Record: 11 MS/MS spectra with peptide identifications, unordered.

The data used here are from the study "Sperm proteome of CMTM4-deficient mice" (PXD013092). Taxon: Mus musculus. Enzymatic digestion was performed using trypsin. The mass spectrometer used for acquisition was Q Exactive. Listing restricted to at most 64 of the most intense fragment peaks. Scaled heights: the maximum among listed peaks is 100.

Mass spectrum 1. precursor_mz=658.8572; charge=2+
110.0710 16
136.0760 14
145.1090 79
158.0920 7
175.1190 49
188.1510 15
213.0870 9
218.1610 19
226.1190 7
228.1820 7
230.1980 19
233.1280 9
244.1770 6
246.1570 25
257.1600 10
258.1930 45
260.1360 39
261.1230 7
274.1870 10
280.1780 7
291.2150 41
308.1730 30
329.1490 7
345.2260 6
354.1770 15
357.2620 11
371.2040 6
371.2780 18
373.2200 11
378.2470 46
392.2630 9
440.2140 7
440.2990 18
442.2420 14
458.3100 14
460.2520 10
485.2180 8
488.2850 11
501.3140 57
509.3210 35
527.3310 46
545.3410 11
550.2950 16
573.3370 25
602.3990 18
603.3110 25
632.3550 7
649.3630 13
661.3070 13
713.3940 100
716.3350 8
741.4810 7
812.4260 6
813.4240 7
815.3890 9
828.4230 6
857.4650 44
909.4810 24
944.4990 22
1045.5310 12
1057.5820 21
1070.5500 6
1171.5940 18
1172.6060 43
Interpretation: (itraq4)-DLSPQQMVVR, 0.99
Fragment assignments: 175.1190 y1, 274.1870 y2, 632.3550 y5, 857.4650 y7, 944.4990 y8, 1057.5820 y9, 260.1360 b1, 373.2200 b2, 460.2520 b3, 813.4240 b6, 158.0920 y1-NH3, 257.1600 y2-NH3, 442.2420 b3-H2O, 345.2260 a2, 354.1770 PQQ internal, 485.2180 PQQM internal, 145.1090 tag ion

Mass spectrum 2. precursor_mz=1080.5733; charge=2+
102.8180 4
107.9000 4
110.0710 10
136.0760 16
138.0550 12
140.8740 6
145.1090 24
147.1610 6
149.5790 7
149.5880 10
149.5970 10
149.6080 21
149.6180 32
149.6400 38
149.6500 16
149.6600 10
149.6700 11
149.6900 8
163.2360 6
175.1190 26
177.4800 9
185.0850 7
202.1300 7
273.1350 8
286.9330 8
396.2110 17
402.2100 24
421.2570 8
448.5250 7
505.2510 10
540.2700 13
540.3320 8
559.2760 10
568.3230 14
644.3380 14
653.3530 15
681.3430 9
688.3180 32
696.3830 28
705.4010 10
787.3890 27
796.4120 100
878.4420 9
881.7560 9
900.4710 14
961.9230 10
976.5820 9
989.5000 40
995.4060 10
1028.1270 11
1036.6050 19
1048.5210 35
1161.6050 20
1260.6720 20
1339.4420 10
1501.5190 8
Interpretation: (itraq4)-NHYEVLVLGGGAGGITMATR, 0.90
Fragment assignments: 175.1190 y1, 1048.5210 y12, 1161.6050 y13, 1260.6720 y14, 396.2110 b2, 559.2760 b3, 688.3180 b4, 787.3890 b5, 900.4710 b6, 110.0710 imm. H, 136.0760 imm. Y, 145.1090 tag ion

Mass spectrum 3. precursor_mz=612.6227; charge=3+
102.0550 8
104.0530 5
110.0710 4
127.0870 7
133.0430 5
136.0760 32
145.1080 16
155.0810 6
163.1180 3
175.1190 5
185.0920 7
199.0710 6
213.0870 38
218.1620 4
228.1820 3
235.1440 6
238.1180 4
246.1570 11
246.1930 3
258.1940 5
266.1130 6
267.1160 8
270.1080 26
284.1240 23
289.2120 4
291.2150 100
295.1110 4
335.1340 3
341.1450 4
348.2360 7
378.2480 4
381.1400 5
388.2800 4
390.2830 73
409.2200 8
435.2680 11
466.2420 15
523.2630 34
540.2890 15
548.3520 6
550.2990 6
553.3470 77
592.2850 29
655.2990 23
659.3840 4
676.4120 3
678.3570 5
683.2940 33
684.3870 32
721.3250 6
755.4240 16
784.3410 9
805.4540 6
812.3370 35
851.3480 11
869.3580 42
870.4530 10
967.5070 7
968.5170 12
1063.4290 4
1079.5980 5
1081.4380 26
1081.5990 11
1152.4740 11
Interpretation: (itraq4)-TYGGC(cam)EGPDAMYVK(itraq4), 0.99
Fragment assignments: 291.2150 y1, 390.2830 y2, 553.3470 y3, 684.3870 y4, 755.4240 y5, 870.4530 y6, 967.5070 y7, 246.1570 b1, 409.2200 b2, 466.2420 b3, 523.2630 b4, 683.2940 b5, 812.3370 b6, 869.3580 b7, 1081.4380 b9, 1152.4740 b10, 851.3480 b7-H2O, 1063.4290 b9-H2O, 218.1620 a1, 655.2990 a5, 784.3410 a6, 127.0870 GP-CO internal, 155.0810 GP internal, 185.0920 PD-CO internal, 213.0870 PD internal, 266.1130 EGP-H2O internal, 267.1160 MY-CO internal, 270.1080 GPD internal, 284.1240 EGP internal, 295.1110 MY internal, 341.1450 GPDA internal, 102.0550 imm. E, 104.0530 imm. M, 133.0430 imm. C(cam), 136.0760 imm. Y, 145.1080 tag ion

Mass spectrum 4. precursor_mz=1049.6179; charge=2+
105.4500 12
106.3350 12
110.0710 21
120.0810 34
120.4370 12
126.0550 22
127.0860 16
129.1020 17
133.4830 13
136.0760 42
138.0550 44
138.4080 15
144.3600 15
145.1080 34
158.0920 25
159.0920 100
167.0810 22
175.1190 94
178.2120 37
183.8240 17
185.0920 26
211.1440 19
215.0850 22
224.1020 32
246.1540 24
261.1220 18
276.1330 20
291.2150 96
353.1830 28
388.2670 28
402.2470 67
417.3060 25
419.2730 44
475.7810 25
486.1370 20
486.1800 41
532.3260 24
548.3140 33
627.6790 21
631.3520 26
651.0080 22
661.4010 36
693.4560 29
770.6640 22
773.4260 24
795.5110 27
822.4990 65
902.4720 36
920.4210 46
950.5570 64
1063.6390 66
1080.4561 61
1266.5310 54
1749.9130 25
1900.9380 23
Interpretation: (itraq4)-K(itraq4)LYEQLVQFIEQK(itraq4), 0.99
Fragment assignments: 291.2150 y1, 419.2730 y2, 548.3140 y3, 661.4010 y4, 417.3060 b1, 693.4560 b3, 822.4990 b4, 950.5570 b5, 1063.6390 b6, 532.3260 b6 2+, 402.2470 y2-NH3, 120.0810 imm. F, 136.0760 imm. Y, 145.1080 tag ion

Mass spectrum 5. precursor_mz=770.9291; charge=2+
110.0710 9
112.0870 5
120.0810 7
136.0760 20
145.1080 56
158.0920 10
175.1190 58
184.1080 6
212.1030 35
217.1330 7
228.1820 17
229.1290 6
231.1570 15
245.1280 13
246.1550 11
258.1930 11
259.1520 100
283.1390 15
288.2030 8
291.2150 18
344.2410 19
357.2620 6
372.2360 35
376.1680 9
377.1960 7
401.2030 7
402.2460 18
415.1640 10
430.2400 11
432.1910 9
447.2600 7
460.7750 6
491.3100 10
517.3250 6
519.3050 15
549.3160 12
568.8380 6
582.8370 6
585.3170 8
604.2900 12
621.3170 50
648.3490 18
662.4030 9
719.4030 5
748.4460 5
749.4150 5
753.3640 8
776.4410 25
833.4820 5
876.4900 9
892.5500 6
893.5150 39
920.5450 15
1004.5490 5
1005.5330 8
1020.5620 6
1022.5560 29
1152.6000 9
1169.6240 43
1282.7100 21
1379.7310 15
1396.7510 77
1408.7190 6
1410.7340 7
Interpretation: (itraq4)-NIFEK(itraq4)PFMAR, 0.99
Fragment assignments: 175.1190 y1, 246.1550 y2, 377.1960 y3, 621.3170 y5, 893.5150 y6, 447.2600 y6 2+, 1022.5560 y7, 1169.6240 y8, 585.3170 y8 2+, 1282.7100 y9, 259.1520 b1, 372.2360 b2, 519.3050 b3, 648.3490 b4, 920.5450 b5, 460.7750 b5 2+, 582.8370 b7 2+, 158.0920 y1-NH3, 229.1290 y2-NH3, 604.2900 y5-NH3, 876.4900 y6-NH3, 1004.5490 y7-H2O, 1005.5330 y7-NH3, 1152.6000 y8-NH3, 231.1570 a1, 344.2410 a2, 491.3100 a3, 892.5500 a5, 217.1330 PF-CO internal, 245.1280 PF internal, 376.1680 PFM internal, 402.2460 EK(itraq4) internal, 517.3250 K(itraq4)PF internal, 549.3160 FEK(itraq4) internal, 662.4030 IFEK(itraq4) internal, 112.0870 imm. R-NH3, 120.0810 imm. F, 145.1080 tag ion

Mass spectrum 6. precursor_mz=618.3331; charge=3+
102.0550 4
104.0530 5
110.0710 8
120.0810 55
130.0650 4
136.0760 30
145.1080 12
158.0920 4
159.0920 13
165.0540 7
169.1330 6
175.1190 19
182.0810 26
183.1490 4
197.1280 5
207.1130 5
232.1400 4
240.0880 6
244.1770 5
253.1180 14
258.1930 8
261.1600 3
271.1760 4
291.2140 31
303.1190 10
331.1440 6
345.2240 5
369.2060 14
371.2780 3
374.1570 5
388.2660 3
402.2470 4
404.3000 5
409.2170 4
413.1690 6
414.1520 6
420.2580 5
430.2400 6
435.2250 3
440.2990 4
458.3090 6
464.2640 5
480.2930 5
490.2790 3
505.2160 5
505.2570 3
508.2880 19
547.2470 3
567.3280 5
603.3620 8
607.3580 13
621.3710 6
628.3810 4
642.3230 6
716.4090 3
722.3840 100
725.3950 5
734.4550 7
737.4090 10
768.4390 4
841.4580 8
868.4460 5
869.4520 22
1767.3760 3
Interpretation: (itraq4)-QHVLDMLFSAFEK(itraq4), 0.99
Fragment assignments: 291.2140 y1, 420.2580 y2, 567.3280 y3, 725.3950 y5, 722.3840 y11 2+, 737.4090 b5, 369.2060 b5 2+, 868.4460 b6, 402.2470 y2-H2O, 102.0550 imm. E, 104.0530 imm. M, 110.0710 imm. H, 120.0810 imm. F, 145.1080 tag ion

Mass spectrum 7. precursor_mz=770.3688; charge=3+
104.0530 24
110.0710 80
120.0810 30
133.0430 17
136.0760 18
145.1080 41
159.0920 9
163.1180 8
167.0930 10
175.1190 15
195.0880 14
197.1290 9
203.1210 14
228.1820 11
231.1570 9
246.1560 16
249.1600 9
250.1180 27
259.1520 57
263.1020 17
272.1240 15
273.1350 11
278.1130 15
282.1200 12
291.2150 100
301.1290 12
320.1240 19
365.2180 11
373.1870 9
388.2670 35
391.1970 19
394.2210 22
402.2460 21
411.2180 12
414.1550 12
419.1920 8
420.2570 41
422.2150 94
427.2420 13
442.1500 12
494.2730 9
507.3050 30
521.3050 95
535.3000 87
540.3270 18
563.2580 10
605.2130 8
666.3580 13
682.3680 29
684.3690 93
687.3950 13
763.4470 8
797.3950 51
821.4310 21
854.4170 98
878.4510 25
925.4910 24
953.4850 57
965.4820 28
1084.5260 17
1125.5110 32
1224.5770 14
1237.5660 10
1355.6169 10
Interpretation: (itraq4)-NYIFDGVMVC(cam)SGHYTEK(itraq4) at M+1, 0.90
Fragment assignments: 291.2150 y1, 420.2570 y2, 521.3050 y3, 684.3690 y4, 821.4310 y5, 411.2180 y5 2+, 878.4510 y6, 965.4820 y7, 1125.5110 y8, 563.2580 y8 2+, 1224.5770 y9, 1355.6169 y10, 259.1520 b1, 422.2150 b2, 535.3000 b3, 682.3680 b4, 797.3950 b5, 854.4170 b6, 953.4850 b7, 1084.5260 b8, 402.2460 y2-H2O, 666.3580 y4-H2O, 231.1570 a1, 394.2210 a2, 507.3050 a3, 925.4910 a7, 167.0930 GH-CO internal, 195.0880 GH internal, 263.1020 FD internal, 272.1240 DGV internal, 273.1350 HY-CO internal, 282.1200 SGH internal, 301.1290 HY internal, 320.1240 FDG internal, 419.1920 FDGV internal, 442.1500 C(cam)SGH internal, 104.0530 imm. M, 110.0710 imm. H, 120.0810 imm. F, 133.0430 imm. C(cam), 136.0760 imm. Y, 145.1080 tag ion

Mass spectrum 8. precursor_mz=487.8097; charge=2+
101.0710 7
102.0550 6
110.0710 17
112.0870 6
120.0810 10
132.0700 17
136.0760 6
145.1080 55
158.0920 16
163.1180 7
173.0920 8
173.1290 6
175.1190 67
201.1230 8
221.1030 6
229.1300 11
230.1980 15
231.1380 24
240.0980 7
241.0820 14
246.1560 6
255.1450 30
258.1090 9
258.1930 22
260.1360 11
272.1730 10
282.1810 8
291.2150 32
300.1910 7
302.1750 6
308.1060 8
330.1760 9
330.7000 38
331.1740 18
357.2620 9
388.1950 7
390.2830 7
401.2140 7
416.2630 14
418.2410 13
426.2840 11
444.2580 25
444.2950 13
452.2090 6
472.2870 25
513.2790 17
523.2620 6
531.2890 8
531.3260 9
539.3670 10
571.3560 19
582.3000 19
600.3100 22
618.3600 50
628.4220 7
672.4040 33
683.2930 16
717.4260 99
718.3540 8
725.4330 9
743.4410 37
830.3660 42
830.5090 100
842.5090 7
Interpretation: (itraq4)-IVSIATAR, 0.99
Fragment assignments: 175.1190 y1, 246.1560 y2, 418.2410 y4, 531.3260 y5, 618.3600 y6, 717.4260 y7, 258.1930 b1, 357.2620 b2, 444.2950 b3, 158.0920 y1-NH3, 229.1300 y2-NH3, 330.1760 y3-NH3, 401.2140 y4-NH3, 426.2840 b3-H2O, 539.3670 b4-H2O, 230.1980 a1, 282.1810 VSI-H2O internal, 300.1910 VSI internal, 112.0870 imm. R-NH3, 145.1080 tag ion

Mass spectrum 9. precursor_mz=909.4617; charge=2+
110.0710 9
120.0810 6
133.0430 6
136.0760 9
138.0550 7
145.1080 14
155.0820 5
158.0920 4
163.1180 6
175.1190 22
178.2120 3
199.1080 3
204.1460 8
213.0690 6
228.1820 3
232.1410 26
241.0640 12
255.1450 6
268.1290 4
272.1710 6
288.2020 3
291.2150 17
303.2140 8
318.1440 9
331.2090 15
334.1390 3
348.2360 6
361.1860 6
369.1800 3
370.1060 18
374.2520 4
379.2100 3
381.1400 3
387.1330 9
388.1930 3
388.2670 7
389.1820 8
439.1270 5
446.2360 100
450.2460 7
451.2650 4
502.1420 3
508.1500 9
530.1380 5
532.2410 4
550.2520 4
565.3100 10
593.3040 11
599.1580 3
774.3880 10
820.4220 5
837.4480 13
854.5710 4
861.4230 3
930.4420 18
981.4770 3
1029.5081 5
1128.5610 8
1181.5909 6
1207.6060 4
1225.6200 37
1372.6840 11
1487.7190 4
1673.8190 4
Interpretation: (itraq4)-SVDFPGYAPTSTYIR, 0.99
Fragment assignments: 175.1190 y1, 288.2020 y2, 451.2650 y3, 837.4480 y7, 1128.5610 y10, 1225.6200 y11, 1372.6840 y12, 1487.7190 y13, 232.1410 b1, 331.2090 b2, 446.2360 b3, 593.3040 b4, 981.4770 b8, 158.0920 y1-NH3, 820.4220 y7-NH3, 1207.6060 y11-H2O, 204.1460 a1, 303.2140 a2, 565.3100 a4, 155.0820 PG internal, 199.1080 PT internal, 318.1440 PGY internal, 389.1820 PGYA internal, 550.2520 PTSTY internal, 120.0810 imm. F, 136.0760 imm. Y, 145.1080 tag ion

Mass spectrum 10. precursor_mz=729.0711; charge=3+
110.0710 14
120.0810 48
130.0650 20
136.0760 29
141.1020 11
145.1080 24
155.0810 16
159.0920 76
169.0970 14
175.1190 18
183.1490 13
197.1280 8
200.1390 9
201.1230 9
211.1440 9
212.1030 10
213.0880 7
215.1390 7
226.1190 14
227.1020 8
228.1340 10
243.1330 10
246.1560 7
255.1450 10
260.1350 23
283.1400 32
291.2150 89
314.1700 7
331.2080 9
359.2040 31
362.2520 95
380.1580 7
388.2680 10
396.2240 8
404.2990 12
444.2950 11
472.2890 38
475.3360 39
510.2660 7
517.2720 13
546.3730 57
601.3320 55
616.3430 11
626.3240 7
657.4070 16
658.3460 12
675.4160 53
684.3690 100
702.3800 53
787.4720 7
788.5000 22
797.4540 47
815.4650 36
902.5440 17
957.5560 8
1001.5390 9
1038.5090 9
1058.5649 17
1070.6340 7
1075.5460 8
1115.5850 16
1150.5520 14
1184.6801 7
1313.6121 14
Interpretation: (itraq4)-DVLETLWGGPANLEAIAK(itraq4), 0.99
Fragment assignments: 291.2150 y1, 362.2520 y2, 475.3360 y3, 546.3730 y4, 675.4160 y5, 788.5000 y6, 902.5440 y7, 1070.6340 y9, 1184.6801 y11, 260.1350 b1, 359.2040 b2, 472.2890 b3, 601.3320 b4, 702.3800 b5, 815.4650 b6, 1001.5390 b7, 1058.5649 b8, 1115.5850 b9, 657.4070 y5-H2O, 684.3690 b5-H2O, 797.4540 b6-H2O, 331.2080 a2, 444.2950 a3, 787.4720 a6, 141.1020 PA-CO internal, 155.0810 GP internal, 169.0970 PA internal, 197.1280 TL-H2O internal, 200.1390 NL-CO internal, 212.1030 GGP internal, 215.1390 TL internal, 226.1190 GPA internal, 228.1340 NL internal, 243.1330 LE internal, 283.1400 PAN internal, 314.1700 LEA internal, 396.2240 PANL internal, 159.0920 imm. W, 145.1080 tag ion

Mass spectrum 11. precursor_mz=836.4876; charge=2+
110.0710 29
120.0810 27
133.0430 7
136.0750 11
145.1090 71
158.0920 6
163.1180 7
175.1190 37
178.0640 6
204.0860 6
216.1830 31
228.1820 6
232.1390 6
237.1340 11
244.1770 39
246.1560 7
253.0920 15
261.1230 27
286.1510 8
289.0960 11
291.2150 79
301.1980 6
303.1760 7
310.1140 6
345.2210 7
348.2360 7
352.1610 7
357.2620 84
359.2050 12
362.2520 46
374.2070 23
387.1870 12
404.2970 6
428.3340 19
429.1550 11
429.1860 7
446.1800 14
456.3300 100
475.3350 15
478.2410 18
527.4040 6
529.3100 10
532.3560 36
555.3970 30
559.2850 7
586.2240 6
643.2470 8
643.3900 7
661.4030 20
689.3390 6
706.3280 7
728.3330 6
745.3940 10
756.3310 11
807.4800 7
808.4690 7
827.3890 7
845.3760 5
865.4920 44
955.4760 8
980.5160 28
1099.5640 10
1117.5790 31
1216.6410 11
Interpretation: (itraq4)-VLVVHDGFEGLAK(itraq4), 0.99
Fragment assignments: 291.2150 y1, 362.2520 y2, 475.3350 y3, 532.3560 y4, 661.4030 y5, 808.4690 y6, 865.4920 y7, 980.5160 y8, 1117.5790 y9, 559.2850 y9 2+, 1216.6410 y10, 244.1770 b1, 357.2620 b2, 456.3300 b3, 555.3970 b4, 807.4800 b6, 345.2210 y2-NH3, 643.3900 y5-H2O, 1099.5640 y9-H2O, 216.1830 a1, 428.3340 a3, 527.4040 a4, 237.1340 VH internal, 253.0920 HD internal, 310.1140 HDG internal, 352.1610 VHD internal, 110.0710 imm. H, 120.0810 imm. F, 145.1090 tag ion